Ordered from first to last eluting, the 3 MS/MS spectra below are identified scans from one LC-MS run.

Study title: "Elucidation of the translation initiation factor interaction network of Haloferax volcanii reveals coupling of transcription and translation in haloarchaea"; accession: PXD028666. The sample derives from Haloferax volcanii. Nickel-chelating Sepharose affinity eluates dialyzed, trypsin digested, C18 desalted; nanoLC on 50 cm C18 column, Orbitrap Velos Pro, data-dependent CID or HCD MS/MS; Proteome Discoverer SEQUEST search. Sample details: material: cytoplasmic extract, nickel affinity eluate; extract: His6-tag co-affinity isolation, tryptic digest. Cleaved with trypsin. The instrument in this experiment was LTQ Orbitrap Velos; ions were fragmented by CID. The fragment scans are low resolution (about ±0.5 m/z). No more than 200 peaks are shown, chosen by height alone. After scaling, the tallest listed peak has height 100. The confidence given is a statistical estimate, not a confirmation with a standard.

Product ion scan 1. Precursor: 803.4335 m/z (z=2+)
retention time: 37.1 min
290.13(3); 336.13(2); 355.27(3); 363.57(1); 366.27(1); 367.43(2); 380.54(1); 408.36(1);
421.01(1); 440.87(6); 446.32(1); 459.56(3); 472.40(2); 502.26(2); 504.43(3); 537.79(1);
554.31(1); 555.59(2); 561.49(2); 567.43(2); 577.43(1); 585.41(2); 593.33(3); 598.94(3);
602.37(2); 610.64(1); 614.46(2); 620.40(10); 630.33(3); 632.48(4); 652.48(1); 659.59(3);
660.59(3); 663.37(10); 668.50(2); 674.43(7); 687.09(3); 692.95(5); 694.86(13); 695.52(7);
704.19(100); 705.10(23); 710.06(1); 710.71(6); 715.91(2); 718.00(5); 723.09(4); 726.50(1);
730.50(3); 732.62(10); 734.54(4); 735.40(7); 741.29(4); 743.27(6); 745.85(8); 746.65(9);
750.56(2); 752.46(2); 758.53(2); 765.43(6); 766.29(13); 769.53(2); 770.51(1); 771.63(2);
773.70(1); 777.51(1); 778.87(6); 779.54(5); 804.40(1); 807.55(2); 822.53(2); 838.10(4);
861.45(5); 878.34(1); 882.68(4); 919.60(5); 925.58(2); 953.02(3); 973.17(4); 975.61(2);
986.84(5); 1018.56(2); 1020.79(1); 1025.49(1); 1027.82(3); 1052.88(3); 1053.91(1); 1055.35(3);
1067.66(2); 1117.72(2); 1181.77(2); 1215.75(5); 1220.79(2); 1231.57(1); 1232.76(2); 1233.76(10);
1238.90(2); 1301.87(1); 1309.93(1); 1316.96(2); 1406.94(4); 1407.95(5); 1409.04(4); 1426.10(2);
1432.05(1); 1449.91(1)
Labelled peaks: 290.13 = y2+; 504.43 = y4+; 632.48 = y5+; 779.54 = y6+; 440.87 = y7++; 704.19 = y13++; 1215.75 = b12+; 694.86 = y13-H2O++
Proposed peptides:
- AKPAGETATFKITDR (confidence 99%)
Calculated mass: 1604.8522 Da | Error: +0.1 ppm | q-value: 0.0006

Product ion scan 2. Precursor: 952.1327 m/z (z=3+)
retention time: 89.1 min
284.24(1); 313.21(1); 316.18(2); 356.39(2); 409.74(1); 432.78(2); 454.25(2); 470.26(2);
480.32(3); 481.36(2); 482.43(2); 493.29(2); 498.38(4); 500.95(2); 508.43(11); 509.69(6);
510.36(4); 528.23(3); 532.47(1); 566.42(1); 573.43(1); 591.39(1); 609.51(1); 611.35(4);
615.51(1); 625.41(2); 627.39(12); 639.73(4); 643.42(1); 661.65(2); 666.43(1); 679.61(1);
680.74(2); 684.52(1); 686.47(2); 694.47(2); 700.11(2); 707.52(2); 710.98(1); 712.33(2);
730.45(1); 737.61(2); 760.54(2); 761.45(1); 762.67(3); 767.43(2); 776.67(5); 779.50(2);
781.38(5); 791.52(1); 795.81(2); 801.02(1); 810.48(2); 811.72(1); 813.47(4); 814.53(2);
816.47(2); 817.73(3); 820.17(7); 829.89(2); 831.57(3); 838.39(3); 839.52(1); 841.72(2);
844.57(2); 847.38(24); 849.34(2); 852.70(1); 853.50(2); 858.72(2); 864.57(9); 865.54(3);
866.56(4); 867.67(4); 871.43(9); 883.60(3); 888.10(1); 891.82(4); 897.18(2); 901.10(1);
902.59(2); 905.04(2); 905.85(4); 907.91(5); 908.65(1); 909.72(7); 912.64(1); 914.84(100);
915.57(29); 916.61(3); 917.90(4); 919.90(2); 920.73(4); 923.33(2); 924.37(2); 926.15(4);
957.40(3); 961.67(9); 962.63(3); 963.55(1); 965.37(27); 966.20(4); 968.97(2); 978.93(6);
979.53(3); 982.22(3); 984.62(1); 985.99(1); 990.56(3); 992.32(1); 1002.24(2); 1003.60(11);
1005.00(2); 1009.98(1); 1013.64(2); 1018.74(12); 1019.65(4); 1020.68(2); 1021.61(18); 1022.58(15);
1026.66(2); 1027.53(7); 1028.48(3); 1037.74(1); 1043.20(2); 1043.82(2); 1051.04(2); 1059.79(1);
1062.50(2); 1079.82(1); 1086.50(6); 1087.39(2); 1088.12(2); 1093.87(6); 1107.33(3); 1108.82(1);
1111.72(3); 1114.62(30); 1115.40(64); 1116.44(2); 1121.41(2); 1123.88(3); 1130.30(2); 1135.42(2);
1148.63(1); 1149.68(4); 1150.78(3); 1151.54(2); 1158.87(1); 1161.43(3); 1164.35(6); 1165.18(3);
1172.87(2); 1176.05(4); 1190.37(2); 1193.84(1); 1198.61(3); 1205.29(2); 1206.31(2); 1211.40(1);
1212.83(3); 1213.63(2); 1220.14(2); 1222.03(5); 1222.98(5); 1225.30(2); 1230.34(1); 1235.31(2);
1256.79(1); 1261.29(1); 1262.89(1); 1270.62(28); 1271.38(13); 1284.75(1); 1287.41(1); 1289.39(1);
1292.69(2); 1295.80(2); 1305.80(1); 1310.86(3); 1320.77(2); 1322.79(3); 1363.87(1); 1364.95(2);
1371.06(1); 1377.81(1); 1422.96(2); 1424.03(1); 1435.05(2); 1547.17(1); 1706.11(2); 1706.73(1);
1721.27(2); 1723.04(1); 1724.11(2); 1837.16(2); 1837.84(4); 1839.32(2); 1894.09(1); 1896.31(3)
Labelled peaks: 508.43 = y4+; 864.57 = y8+; 961.67 = y9+; 1018.74 = y10+; 1149.68 = y11+; 760.54 = y14++; 817.73 = y15++; 914.84 = y17++; 965.37 = y18++; 1021.61 = y19++; 1114.62 = y21++; 1164.35 = y22++; 1270.62 = y24++; 847.38 = y24+++; 316.18 = b3+; 528.23 = b5+; 627.39 = b6+; 813.47 = b8+; 1027.53 = b10+; 853.50 = b16++; 814.53 = b8+ 13C; 865.54 = y8+ 13C; 962.63 = y9+ 13C; 1019.65 = y10+ 13C; 1028.48 = b10+ 13C
Proposed peptides:
- (+42.01)-SDAPDVGELTPPNRTLMGPGPSDVHPR (confidence 99%)
Calculated mass: 2853.3716 Da | Error: +1.7 ppm | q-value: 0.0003

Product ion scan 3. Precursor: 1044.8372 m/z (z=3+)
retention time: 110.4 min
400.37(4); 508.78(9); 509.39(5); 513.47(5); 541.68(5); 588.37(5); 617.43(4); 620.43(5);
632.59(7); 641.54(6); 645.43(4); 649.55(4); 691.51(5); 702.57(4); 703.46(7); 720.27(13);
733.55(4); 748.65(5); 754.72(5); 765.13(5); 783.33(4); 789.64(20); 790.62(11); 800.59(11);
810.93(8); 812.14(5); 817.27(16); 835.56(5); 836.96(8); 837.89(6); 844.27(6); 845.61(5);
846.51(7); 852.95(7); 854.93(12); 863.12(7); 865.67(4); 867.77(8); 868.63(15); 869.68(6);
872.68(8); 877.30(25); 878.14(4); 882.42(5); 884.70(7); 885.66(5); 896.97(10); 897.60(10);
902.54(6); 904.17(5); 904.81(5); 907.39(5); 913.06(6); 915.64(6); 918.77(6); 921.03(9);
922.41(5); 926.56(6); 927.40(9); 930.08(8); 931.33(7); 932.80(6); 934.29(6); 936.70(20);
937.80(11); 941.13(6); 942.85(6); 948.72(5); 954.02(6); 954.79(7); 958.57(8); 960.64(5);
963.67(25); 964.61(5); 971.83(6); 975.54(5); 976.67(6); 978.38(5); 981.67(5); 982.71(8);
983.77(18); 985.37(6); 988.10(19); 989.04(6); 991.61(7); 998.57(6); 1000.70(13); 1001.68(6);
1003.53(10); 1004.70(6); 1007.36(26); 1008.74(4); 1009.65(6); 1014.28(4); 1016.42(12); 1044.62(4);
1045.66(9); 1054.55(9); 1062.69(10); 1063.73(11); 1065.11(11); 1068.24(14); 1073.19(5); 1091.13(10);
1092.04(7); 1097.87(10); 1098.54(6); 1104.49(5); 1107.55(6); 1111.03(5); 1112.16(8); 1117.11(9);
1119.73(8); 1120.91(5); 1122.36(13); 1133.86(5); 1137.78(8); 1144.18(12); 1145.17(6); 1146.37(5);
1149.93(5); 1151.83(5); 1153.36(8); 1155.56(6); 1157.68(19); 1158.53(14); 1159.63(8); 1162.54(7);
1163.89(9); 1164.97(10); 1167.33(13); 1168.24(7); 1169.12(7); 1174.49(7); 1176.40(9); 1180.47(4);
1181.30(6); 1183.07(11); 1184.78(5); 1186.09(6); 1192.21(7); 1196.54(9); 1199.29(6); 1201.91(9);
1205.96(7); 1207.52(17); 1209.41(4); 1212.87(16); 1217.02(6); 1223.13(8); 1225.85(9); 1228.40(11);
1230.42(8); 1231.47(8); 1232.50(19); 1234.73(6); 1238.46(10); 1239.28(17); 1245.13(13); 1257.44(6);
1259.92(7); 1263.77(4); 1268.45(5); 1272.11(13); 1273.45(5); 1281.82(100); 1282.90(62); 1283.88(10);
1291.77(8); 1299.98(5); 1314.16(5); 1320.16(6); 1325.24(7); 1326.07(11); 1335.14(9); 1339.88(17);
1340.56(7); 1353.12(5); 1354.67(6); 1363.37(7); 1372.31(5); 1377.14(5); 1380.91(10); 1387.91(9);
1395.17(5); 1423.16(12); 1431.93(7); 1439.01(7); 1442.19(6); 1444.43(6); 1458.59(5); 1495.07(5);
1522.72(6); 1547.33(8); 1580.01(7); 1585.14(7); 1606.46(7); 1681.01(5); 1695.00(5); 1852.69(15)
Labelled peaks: 400.37 = y4+; 702.57 = y8+; 789.64 = y9+; 936.70 = y10+; 1184.78 = y12+; 1281.82 = y13+; 1380.91 = y14+; 1695.00 = y17+; 897.60 = y18++; 1167.33 = y22++; 800.59 = b7+; 963.67 = b8+; 1062.69 = b9+; 1225.85 = b10+; 1339.88 = b11+; 720.27 = b12++; 877.30 = b15++; 1263.77 = y13-H2O+; 1163.89 = b20-H2O++; 1207.52 = b21-H2O++; 790.62 = y9+ 13C; 937.80 = y10+ 13C; 964.61 = b8+ 13C; 1282.90 = y13+ 13C
Proposed peptides:
- SLEKNPMYVYNVGQEVPFTFSGSSAGAPR (confidence 90%)
Calculated mass: 3131.5022 Da | Error: -4.0 ppm | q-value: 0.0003